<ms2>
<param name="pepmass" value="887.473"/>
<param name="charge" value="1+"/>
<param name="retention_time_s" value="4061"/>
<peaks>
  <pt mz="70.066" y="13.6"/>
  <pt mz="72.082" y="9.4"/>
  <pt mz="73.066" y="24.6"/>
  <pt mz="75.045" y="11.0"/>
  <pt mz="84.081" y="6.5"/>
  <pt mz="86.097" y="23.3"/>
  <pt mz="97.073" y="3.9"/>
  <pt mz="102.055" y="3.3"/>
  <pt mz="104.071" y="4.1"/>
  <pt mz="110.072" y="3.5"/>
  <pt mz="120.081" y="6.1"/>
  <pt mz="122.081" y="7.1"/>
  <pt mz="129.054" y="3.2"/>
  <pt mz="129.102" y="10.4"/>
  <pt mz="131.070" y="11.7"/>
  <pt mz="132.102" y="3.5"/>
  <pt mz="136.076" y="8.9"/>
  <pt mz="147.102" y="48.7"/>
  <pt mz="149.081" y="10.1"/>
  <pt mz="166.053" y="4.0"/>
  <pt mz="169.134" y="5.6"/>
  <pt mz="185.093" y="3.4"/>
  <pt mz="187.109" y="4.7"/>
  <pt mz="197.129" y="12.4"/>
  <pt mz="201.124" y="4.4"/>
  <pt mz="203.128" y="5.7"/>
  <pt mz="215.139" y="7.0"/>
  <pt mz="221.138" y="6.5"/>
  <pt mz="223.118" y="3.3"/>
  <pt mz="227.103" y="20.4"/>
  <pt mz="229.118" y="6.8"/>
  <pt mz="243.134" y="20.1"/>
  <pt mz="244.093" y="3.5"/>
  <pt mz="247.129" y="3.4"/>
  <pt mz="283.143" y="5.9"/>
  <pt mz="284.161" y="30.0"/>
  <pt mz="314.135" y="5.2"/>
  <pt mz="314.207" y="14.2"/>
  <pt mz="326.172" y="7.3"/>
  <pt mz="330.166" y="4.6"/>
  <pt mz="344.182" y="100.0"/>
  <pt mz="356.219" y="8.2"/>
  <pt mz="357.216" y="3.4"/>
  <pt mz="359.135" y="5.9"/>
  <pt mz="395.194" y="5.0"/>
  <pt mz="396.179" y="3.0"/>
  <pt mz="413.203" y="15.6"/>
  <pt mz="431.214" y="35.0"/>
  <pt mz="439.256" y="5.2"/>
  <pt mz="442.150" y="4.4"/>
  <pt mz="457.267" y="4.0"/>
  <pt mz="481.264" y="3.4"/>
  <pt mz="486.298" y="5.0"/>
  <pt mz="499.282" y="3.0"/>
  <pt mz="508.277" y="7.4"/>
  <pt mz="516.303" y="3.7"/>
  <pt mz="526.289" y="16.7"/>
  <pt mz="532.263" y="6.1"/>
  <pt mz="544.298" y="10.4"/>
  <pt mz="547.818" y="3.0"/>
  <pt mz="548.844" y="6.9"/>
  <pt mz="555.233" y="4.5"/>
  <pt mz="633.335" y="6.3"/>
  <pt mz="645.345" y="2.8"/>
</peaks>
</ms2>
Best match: LEITSPEV
Posterior probability: 0.99
Competing matches: none in contention
Monoisotopic mass: 886.4648 Da
Source protein: Interferon-induced GTP-binding protein Mx2 (MX2, P20592)
Organism: Homo sapiens
Order not shown by the fragments: L1-E2, E7-V8
Labelled peaks: immonium P = 70.07, immonium V = 72.08, immonium L/I = 86.10, immonium E = 102.06, int(SP) = 185.09, a2+ = 215.14, int(PE) = 227.10, y2-H2O+ = 229.12, b2+ = 243.13, y2+ = 247.13, int(SPE) = 314.14, y3-H2O+ = 326.17, y3+ = 344.18, b3+ = 356.22, y4-H2O+ = 413.20, y4+ = 431.21, b4-H2O+ = 439.26, b4+ = 457.27, a5+ = 516.30, b5-H2O+ = 526.29, y5+ = 532.26, b5+ = 544.30, y6+ = 645.35

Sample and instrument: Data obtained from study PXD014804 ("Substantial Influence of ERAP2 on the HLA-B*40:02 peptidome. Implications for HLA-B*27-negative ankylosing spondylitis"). The sample comes from Homo sapiens. Experimental condition: strain: HMy2.C1R transfected with HLA-B*40:02; material: B lymphoblastoid cells; extract: HLA class I-bound peptides (W6/32 immunoaffinity, acid elution). Digestion: none; peptides measured without protease treatment. Acquisition: HCD on Q Exactive.